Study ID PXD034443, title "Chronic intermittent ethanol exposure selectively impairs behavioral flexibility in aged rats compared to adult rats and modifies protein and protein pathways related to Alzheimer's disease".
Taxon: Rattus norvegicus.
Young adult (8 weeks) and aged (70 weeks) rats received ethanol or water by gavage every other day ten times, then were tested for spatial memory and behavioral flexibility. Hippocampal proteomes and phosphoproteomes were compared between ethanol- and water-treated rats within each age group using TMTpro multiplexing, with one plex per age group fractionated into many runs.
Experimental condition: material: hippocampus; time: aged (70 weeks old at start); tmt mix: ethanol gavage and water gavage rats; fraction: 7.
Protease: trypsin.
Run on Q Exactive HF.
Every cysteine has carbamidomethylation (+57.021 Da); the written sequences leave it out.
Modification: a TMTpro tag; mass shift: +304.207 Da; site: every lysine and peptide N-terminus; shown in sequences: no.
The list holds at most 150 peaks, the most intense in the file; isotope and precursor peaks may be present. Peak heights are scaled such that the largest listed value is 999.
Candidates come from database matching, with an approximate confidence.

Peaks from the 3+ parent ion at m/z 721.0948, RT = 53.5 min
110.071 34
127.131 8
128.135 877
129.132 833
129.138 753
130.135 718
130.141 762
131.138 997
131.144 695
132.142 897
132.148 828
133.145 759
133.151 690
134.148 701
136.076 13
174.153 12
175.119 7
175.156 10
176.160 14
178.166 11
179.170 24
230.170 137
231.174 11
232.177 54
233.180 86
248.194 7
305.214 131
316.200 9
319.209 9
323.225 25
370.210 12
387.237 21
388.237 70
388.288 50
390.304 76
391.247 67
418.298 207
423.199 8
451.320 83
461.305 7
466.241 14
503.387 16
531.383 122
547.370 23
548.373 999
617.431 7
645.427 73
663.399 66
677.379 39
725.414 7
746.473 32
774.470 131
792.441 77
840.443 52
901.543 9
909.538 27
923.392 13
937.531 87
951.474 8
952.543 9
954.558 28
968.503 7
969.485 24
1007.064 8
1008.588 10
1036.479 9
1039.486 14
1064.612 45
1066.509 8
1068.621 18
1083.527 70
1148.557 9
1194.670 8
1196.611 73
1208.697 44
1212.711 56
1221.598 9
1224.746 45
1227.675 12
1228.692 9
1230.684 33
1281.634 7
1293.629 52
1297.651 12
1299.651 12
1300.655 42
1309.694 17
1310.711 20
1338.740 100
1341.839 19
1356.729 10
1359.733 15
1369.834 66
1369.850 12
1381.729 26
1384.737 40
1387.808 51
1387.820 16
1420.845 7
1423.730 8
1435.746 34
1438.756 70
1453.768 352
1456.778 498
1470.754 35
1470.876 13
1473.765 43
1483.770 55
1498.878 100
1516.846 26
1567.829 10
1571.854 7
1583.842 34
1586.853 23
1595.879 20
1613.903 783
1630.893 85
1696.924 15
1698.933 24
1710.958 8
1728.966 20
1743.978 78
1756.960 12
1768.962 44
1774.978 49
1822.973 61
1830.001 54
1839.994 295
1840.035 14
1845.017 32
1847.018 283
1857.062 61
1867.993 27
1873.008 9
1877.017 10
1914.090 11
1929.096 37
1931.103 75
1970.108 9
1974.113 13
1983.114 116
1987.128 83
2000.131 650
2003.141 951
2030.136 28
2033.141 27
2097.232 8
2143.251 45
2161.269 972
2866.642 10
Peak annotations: y1+ (451.32), y2+ (548.37), y3+ (663.40), y4+ (792.44), y5+ (1224.75), y6+ (1387.81), y7+ (1516.85), y8+ (1630.89), y9+ (1743.98), b1+ (418.30), b2+ (531.38), b3+ (645.43), b4+ (774.47), b5+ (937.53), b6+ (1369.83), b7+ (1498.88), b8+ (1613.90), b9+ (1710.96), b8-H2O+ (1595.88), a1+ (390.30), a2+ (503.39), a3+ (617.43), a4+ (746.47), a5+ (909.54), a6+ (1341.84), a7+ (1470.88), precursor+ (2161.27), int(KED) (677.38), int(EYK) (725.41), int(YKED) (840.44), immonium Y (136.08), whole tag (305.21), reporter ion (127.13), reporter ion (128.14), reporter ion (129.13), reporter ion (129.14), reporter ion (130.14), reporter ion (130.14), reporter ion (131.14), reporter ion (131.14), reporter ion (132.14), reporter ion (132.15), reporter ion (133.15), reporter ion (133.15), reporter ion (134.15)
Candidate peptides:
1) LINEYKEDPK (prob. 0.99)
Elemental formula: C80[13C]21H164N16[15N]6O28
Theoretical neutral mass: 2160.2612 Da
Precursor mass error: +0.6 ppm
Backbone bonds with an ion: 9 of 9
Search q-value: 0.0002
Measured neutral mass: 2160.263 Da